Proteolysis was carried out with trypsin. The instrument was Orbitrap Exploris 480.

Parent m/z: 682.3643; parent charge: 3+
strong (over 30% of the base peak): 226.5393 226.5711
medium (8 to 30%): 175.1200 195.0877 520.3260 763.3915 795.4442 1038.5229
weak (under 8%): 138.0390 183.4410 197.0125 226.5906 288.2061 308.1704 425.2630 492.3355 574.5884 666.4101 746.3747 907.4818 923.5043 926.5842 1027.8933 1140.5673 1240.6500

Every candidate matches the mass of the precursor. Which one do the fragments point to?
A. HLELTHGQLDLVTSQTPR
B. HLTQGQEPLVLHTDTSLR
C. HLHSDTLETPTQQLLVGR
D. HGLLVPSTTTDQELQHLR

Answer: D

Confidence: near certain
Fragment matches:
520.33	b5
195.09	b2
1038.52	y8
763.39	y13++
175.12	y1
795.44	y6
425.26	y3
666.41	y5
288.21	y2
1240.65	y10
923.50	y7
308.17	b3